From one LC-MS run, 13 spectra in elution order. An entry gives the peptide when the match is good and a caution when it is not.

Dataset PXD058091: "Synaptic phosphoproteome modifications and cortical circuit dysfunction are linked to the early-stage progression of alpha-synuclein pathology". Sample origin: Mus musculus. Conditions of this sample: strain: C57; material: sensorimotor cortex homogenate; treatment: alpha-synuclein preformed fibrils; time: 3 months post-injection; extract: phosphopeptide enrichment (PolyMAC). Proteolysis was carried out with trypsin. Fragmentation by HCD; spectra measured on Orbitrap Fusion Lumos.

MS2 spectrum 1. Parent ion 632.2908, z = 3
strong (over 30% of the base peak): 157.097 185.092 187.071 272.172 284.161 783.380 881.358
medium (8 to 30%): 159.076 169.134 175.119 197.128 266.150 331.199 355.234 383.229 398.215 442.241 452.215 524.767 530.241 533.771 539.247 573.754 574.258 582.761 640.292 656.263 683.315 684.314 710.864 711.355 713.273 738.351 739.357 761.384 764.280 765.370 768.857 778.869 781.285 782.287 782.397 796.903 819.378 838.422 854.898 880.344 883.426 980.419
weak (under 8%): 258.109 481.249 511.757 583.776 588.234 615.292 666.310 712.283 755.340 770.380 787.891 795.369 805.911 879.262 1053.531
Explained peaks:
| m/z | ion |
|---|---|
| 157.097 | y3-H2O++ |
| 159.076 | a2 |
| 187.071 | b2 |
| 258.109 | b3 |
| 331.199 | y3 |
| 656.263 | y6 |
| 755.340 | y7 |
| 768.857 | y15++ |
| 770.380 | y16-H3PO4++ |
| 795.369 | b8-NH3 |
| 805.911 | y17-H3PO4++ |
| 819.378 | y16++ |
| 854.898 | y17++ |
Putative peptide: GEATAERPGEAAVASS(ph)PSK - 0.70 or GEATAERPGEAAVAS(ph)SPSK - 0.15 or GEATAERPGEAAVASSPS(ph)K - 0.05
Positional isomers that this scan does not fully resolve.

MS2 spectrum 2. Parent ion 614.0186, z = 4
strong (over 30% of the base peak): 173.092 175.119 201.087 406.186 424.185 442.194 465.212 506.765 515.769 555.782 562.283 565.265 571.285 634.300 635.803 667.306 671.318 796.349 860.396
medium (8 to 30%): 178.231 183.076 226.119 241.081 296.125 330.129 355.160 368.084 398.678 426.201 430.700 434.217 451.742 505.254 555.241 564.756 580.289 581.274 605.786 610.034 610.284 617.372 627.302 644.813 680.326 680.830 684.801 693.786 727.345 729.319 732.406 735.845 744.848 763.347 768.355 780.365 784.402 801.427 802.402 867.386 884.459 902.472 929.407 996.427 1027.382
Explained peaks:
| m/z | ion |
|---|---|
| 175.119 | y1 |
| 330.129 | EAE internal |
| 355.160 | PQE internal |
| 424.185 | b5-H2O |
| 426.201 | EAPQ internal |
| 442.194 | b5 |
| 451.742 | y8-H3PO4++ |
| 515.769 | y10-H3PO4++ |
| 555.241 | PQEAE internal |
| 564.756 | y10++ |
| 580.289 | y11-H3PO4++ |
| 610.284 | PSEAPQ internal |
| 617.372 | y5 |
| 644.813 | y12-H3PO4++ |
| 667.306 | b7 |
| 680.326 | y13-H3PO4++ |
| 680.830 | y13-H3PO4++ M+1 |
| 684.801 | y12-H2O++ |
| 729.319 | y13++ |
| 732.406 | y6 |
| 744.848 | y14-H3PO4++ |
| 768.355 | a8 |
| 780.365 | y15-H3PO4++ |
| 796.349 | b8 |
| 801.427 | y7-H3PO4 |
| 867.386 | b9 |
| 902.472 | y8-H3PO4 |
| 996.427 | b10 |
Putative peptide: GPSEAPQEAEAEEGATS(ph)DGEKKR - 0.80 or GPSEAPQEAEAEEGAT(ph)SDGEKKR - 0.15
Positional isomers that this scan does not fully resolve.

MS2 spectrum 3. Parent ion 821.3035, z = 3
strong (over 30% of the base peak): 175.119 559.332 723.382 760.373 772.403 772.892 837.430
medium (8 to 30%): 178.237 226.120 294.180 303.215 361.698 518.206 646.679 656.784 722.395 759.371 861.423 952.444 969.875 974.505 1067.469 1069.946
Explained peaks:
| m/z | ion |
|---|---|
| 175.119 | y1 |
| 303.215 | y2 |
| 361.698 | y5++ |
| 559.332 | y4 |
| 722.395 | y5 |
| 837.430 | y6 |
| 952.444 | y7 |
| 1067.469 | y8 |
Putative peptide: KS(ph)LDS(ph)DESEDEDDDYQQKR - 0.35 or KS(ph)LDSDES(ph)EDEDDDYQQKR - 0.30 or KSLDS(ph)DES(ph)EDEDDDYQQKR - 0.25
Positional isomers that this scan does not fully resolve.

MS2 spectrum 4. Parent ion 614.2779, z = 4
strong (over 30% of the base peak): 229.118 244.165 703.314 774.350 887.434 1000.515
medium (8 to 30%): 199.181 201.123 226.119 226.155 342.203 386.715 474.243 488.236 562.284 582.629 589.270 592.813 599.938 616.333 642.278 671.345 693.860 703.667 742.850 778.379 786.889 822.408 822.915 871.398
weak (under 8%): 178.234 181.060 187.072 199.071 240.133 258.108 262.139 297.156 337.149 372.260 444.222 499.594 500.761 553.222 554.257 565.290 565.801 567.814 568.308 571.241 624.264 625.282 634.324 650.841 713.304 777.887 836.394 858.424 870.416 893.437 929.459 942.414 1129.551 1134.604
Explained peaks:
| m/z | ion |
|---|---|
| 199.071 | b2-H2O |
| 226.155 | y2-H2O |
| 244.165 | y2 |
| 372.260 | y3 |
| 553.222 | b5-H2O |
| 571.241 | b5 |
| 624.264 | b6-H2O |
| 642.278 | b6 |
| 693.860 | y12-H3PO4++ |
| 703.667 | y19+++ |
| 713.304 | b7 |
| 742.850 | y12++ |
| 778.379 | y13++ |
| 786.889 | y14-H3PO4++ |
| 822.408 | y15-H3PO4++ |
| 822.915 | y15-H3PO4++ M+1 |
| 871.398 | y15++ |
| 893.437 | y17-H3PO4++ |
| 929.459 | y8-H3PO4 |
Putative peptide: ESEPQAAADATEVKES(ph)TEEKPK - 0.35 or ESEPQAAADAT(ph)EVKESTEEKPK - 0.30 or ESEPQAAADATEVKEST(ph)EEKPK - 0.25
Positional isomers that this scan does not fully resolve.
Another precursor seems to contribute: VEIIANDQGNR [z=2] - b2 229.118, b3 342.203, y4 474.243, y5 589.270, y6 703.314, y7 774.350, y8 887.434, y9 1000.515

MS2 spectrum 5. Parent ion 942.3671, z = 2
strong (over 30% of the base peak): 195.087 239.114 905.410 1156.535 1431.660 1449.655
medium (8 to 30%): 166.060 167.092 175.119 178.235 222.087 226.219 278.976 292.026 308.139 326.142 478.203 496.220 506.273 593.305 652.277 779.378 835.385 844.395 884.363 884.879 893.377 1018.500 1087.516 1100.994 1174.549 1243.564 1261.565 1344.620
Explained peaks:
| m/z | ion |
|---|---|
| 175.119 | y1 |
| 239.114 | b2 |
| 308.139 | b3-H2O |
| 326.142 | b3 |
| 496.220 | b5-H3PO4 |
| 506.273 | y4 |
| 593.305 | y5 |
| 893.377 | parent-H3PO4++ |
| 905.410 | y9-H3PO4 |
| 1018.500 | y10-H3PO4 |
Putative peptide: THSTS(ph)SSIGS(ph)GESPFSR - 0.35 or THSTSS(ph)SIGS(ph)GESPFSR - 0.20 or THSTSSS(ph)IGS(ph)GESPFSR - 0.20 or THS(ph)TSSSIGS(ph)GESPFSR - 0.10
Positional isomers that this scan does not fully resolve.

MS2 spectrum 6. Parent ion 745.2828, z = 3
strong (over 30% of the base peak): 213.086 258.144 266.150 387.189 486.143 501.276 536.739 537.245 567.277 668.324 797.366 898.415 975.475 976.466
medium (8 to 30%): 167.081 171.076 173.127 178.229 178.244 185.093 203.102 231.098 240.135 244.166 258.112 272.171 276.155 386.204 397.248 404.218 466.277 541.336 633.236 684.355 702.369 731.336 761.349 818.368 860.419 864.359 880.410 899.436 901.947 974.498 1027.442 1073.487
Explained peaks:
| m/z | ion |
|---|---|
| 258.144 | y2-H2O |
| 276.155 | y2 |
| 386.204 | y3-H2O |
| 387.189 | y3-NH3 |
| 397.248 | b4-H3PO4 |
| 404.218 | y3 |
| 567.277 | y4 |
| 668.324 | y5 |
| 797.366 | y6 |
| 880.410 | y7-H2O |
| 898.415 | y7 |
Putative peptide: LTS(ph)IGS(ph)DEDEETETYQEK - 0.40 or LT(ph)SIGS(ph)DEDEETETYQEK - 0.35 or LT(ph)S(ph)IGSDEDEETETYQEK - 0.15
Positional isomers that this scan does not fully resolve.

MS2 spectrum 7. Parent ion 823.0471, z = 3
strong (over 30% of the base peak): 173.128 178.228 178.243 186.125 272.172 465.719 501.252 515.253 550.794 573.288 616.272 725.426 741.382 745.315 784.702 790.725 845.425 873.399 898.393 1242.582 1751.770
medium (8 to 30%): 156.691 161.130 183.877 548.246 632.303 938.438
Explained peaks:
| m/z | ion |
|---|---|
| 465.719 | b9++ |
| 515.253 | b10++ |
| 573.288 | y5 |
| 616.272 | b6 |
| 741.382 | y7-H3PO4 |
| 745.315 | b7 |
| 873.399 | b8 |
Putative peptide: GSGREEEKGVVTNGLDVS(ph)PAEEK - 0.90

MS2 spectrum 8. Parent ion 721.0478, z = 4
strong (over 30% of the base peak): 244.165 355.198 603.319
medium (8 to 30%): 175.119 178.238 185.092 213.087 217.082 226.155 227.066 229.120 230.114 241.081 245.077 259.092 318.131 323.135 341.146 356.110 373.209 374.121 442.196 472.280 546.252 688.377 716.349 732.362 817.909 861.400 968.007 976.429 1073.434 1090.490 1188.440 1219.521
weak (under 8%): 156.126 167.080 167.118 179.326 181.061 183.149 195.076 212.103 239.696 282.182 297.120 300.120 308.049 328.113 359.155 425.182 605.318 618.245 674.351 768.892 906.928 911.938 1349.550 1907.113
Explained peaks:
| m/z | ion |
|---|---|
| 212.103 | TQ-H2O internal |
| 213.087 | b2-H2O |
| 217.082 | SE internal |
| 226.155 | y2-H2O |
| 227.066 | ED-H2O internal |
| 229.120 | VE internal |
| 230.114 | TQ internal |
| 241.081 | EE-H2O internal |
| 244.165 | y2 |
| 245.077 | ED internal |
| 259.092 | EE internal |
| 282.182 | PLA internal |
| 341.146 | b3-H2O |
| 355.198 | y3-H2O |
| 356.110 | EED-H2O internal |
| 359.155 | b3 |
| 373.209 | y3 |
| 374.121 | EED internal |
| 442.196 | b4-H3PO4 |
| 472.280 | y4 |
| 603.319 | y5 |
| 732.362 | y6 |
| 861.400 | y7 |
| 976.429 | y8 |
| 1349.550 | y11 |
Putative peptide: ETQT(ph)PLATHQSEEDEEDEEMVEPK - 0.35 or ETQTPLATHQS(ph)EEDEEDEEMVEPK - 0.30 or ETQTPLAT(ph)HQSEEDEEDEEMVEPK - 0.15 or ET(ph)QTPLATHQSEEDEEDEEMVEPK - 0.05
Positional isomers that this scan does not fully resolve.

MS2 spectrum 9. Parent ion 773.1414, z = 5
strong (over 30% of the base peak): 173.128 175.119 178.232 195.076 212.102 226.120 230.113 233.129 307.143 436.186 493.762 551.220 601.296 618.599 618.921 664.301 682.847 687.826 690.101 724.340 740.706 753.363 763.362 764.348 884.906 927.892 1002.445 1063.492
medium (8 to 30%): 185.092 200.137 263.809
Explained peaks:
| m/z | ion |
|---|---|
| 212.102 | b2-H2O |
| 230.113 | b2 |
| 307.143 | y2 |
| 436.186 | y3 |
| 551.220 | y4 |
| 664.301 | y5 |
| 753.363 | y13++ |
| 763.362 | y6 |
| 1063.492 | y9 |
Putative peptide: TQS(ph)IYDDKNHRESNSNQC(cam)VYAAHNSVVIDEC(cam)K - 0.35 or TQSIYDDKNHRES(ph)NSNQC(cam)VYAAHNSVVIDEC(cam)K - 0.20 or TQSIYDDKNHRESNS(ph)NQC(cam)VYAAHNSVVIDEC(cam)K - 0.20 or T(ph)QSIYDDKNHRESNSNQC(cam)VYAAHNSVVIDEC(cam)K - 0.05 or something else - 0.20
Positional isomers that this scan does not fully resolve.

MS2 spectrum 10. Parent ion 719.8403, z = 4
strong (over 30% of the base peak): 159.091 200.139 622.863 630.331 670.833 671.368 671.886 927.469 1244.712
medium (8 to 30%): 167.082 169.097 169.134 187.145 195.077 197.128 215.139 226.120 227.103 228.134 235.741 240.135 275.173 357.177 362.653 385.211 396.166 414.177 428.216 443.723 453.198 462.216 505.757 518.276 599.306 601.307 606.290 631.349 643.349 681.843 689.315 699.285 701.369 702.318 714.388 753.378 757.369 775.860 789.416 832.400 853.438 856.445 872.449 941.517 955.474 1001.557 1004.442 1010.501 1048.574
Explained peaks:
| m/z | ion |
|---|---|
| 200.139 | a2 |
| 228.134 | b2 |
| 357.177 | b3 |
| 428.216 | b4 |
| 518.276 | y4 |
| 631.349 | y5 |
| 714.388 | y6-H2O |
| 757.369 | b7 |
| 789.416 | y7 |
| 832.400 | y15-H3PO4++ |
| 853.438 | b8-NH3 |
| 872.449 | y8-H2O |
| 927.469 | b9 |
| 1001.557 | y9-NH3 |
Putative peptide: NLEAVETLGSTSTIC(cam)S(ph)DKTGTLTQNR - 0.20 or NLEAVETLGSTS(ph)TIC(cam)SDKTGTLTQNR - 0.20 or NLEAVETLGSTST(ph)IC(cam)SDKTGTLTQNR - 0.15 or NLEAVETLGSTSTIC(cam)SDKT(ph)GTLTQNR - 0.15 or something else - 0.30
Positional isomers that this scan does not fully resolve.

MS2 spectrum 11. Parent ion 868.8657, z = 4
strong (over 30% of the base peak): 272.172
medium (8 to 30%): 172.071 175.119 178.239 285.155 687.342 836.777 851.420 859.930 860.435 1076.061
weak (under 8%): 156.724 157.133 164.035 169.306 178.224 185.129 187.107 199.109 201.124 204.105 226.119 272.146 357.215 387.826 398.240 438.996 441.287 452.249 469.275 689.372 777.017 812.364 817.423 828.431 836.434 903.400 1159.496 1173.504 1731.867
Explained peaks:
| m/z | ion |
|---|---|
| 157.133 | LA-CO internal |
| 172.071 | b2 |
| 175.119 | y1 |
| 185.129 | LA internal |
| 272.172 | y2 |
| 285.155 | b3 |
| 398.240 | b4 |
| 452.249 | b5-NH3 |
| 469.275 | b5 |
| 687.342 | y6 |
| 1173.504 | y10 |
Putative peptide: NGILAIEGTGSDVDDDMS(ph)GDEKQDNESNVDPR - 0.35 or NGILAIEGTGS(ph)DVDDDMSGDEKQDNESNVDPR - 0.35 or NGILAIEGT(ph)GSDVDDDMSGDEKQDNESNVDPR - 0.20
Positional isomers that this scan does not fully resolve.

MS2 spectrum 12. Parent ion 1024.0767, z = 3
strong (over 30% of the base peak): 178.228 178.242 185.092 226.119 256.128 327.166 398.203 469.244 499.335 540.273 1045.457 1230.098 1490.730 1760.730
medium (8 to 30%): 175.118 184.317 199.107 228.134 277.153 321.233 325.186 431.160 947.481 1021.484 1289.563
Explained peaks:
| m/z | ion |
|---|---|
| 185.092 | b2 |
| 228.134 | a3 |
| 256.128 | b3 |
| 327.166 | b4 |
| 398.203 | b5 |
| 469.244 | b6 |
| 499.335 | y4 |
| 540.273 | b7 |
| 1289.563 | y10 |
Putative peptide: (ac)-AAAAAAAAAAGDS(ph)DSWDADTFS(ph)MEDPVRK - 0.35 or (ac)-AAAAAAAAAAGDSDS(ph)WDADTFS(ph)MEDPVRK - 0.30 or (ac)-AAAAAAAAAAGDS(ph)DSWDADT(ph)FSMEDPVRK - 0.10 or (ac)-AAAAAAAAAAGDSDS(ph)WDADT(ph)FSMEDPVRK - 0.10 or something else - 0.15
Positional isomers that this scan does not fully resolve.

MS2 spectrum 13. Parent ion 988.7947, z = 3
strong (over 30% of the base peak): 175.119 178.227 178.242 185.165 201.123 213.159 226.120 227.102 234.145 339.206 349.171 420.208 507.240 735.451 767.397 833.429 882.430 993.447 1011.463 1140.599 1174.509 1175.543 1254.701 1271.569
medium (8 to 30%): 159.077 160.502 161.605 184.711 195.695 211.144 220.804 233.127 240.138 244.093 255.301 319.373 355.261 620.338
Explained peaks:
| m/z | ion |
|---|---|
| 159.077 | SA internal |
| 185.165 | a2 |
| 201.123 | LS internal |
| 211.144 | PL internal |
| 213.159 | b2 |
| 234.145 | y2 |
| 349.171 | y3 |
| 420.208 | y4 |
| 507.240 | y5 |
| 735.451 | b7-H3PO4 |
| 767.397 | y7 |
| 833.429 | b7 |
| 882.430 | y8 |
| 993.447 | y9-H2O |
| 1011.463 | y9 |
| 1140.599 | b10 |
| 1174.509 | y10 |
| 1271.569 | y11 |
Putative peptide: VLS(ph)PLRSPPLLGSES(ph)PYEDFLSADSK - 0.40 or VLSPLRS(ph)PPLLGSES(ph)PYEDFLSADSK - 0.30 or VLS(ph)PLRSPPLLGS(ph)ESPYEDFLSADSK - 0.15 or VLSPLRS(ph)PPLLGS(ph)ESPYEDFLSADSK - 0.10
Positional isomers that this scan does not fully resolve.